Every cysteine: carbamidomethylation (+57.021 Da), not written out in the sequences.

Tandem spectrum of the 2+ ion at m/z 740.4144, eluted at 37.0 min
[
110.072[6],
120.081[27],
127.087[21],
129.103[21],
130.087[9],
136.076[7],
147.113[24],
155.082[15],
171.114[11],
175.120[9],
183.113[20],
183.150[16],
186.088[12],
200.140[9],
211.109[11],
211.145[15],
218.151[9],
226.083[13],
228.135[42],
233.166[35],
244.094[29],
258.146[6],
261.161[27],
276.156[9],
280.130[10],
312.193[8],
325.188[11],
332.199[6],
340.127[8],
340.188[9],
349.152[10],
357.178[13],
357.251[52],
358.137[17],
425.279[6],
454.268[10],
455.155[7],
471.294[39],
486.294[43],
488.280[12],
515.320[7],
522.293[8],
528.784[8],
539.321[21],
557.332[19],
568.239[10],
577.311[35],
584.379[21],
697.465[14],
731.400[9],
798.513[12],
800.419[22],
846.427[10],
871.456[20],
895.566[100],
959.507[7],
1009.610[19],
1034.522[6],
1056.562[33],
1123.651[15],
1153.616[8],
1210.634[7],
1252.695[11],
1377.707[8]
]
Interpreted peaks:
m/z 147.113: y1 +K
m/z 357.251: y3 +PI
m/z 471.294: y4 +N
m/z 584.379: y5 +L
m/z 697.465: y6 +L
m/z 798.513: y7 +T
m/z 895.566: y8 +P
m/z 1009.610: y9 +N
m/z 1123.651: y10 +N
m/z 1252.695: y11 +E
m/z 228.135: b2 +IN
m/z 357.178: b3 +E
m/z 129.103: y1-H2O
m/z 130.087: y1-NH3
m/z 454.268: y4-NH3
m/z 211.109: b2-NH3
m/z 568.239: b5-NH3
m/z 200.140: a2
m/z 312.193: int. PTL
m/z 325.188: int. LNP
m/z 340.127: int. NEN-H2O
m/z 358.137: int. NEN
m/z 425.279: int. PTLL
m/z 539.321: int. PTLLN
Sequence: INENNPTLLNPIK
Confidence in the match: 0.99
Mods: none
Elemental formula: C65H110N18O21
Calculated mass: 1478.8093 Da
Precursor mass error: +3.3 ppm
Protein: NADH-ubiquinone oxidoreductase chain 5 (MT-ND5, P03915)
Residues: 443-455
Order taken from the database: I1-N2, P11-I12

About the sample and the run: The sample under study is from Homo sapiens. The sample: clinical group: histologically normal; time: adult; material: heart; extract: basic reversed-phase peptide fractionation; method: basic reversed-phase fractionation, LTQ Orbitrap Velos; fraction: 26. Fragmentation mode: HCD.